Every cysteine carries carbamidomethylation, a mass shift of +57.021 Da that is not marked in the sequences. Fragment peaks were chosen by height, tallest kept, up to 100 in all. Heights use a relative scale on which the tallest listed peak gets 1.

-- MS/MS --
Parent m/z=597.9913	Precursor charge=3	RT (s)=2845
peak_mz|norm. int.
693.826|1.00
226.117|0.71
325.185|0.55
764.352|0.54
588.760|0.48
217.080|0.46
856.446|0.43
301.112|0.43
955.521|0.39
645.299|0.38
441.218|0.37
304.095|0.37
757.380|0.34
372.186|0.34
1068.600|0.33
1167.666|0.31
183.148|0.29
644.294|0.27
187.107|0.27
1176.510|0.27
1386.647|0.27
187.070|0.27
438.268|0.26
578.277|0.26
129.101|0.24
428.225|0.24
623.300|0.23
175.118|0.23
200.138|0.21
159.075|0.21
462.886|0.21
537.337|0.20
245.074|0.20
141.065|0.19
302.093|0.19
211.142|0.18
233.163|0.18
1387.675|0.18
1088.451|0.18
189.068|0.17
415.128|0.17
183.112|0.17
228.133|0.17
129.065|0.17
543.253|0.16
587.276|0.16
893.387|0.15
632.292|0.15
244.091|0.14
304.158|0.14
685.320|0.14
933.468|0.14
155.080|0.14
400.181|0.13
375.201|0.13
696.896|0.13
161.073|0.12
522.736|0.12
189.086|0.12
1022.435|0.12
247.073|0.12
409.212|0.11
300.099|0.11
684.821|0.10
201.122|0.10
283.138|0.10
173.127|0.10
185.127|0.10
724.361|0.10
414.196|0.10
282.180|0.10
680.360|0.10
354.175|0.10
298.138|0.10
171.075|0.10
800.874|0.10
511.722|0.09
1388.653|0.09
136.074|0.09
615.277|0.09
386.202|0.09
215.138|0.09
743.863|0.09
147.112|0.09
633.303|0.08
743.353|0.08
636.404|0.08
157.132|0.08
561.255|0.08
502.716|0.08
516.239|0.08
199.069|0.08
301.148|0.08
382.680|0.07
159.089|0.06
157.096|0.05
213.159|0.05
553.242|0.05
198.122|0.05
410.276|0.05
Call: AGDGVPQVIVVLTDGHSK
Assignment confidence: secure, 99%
PTMs: none
Chemical formula: C78H130N22O26
Precursor mass error: -0.3 ppm
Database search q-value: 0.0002
From protein: Collagen alpha-3(VI) chain (COL6A3, P12111)
Location: 138-155
Organism: Homo sapiens
Precursor neutral mass: 1790.952 Da
Order not shown by the fragments: A1-G2, P6-Q7, G15-S17
Marked peaks:
129.065: b2
129.101: y1-H2O
147.112: y1
244.091: b3
301.112: b4
354.175: y3-NH3
372.186: a5
400.181: b5
428.225: y4
543.253: y5
644.294: y6
696.896: y13^2+
724.361: b8
757.380: y7
856.446: y8
955.521: y9
1068.600: y10
1167.666: y11

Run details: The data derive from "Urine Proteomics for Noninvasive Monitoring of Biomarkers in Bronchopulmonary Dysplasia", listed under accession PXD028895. This one is from Homo sapiens. The sample: material: urine; time: within 72 hours of birth; extract: MStern Blotting tryptic digest. enzyme=trypsin. The instrument in this experiment was Q Exactive; ions were fragmented by HCD.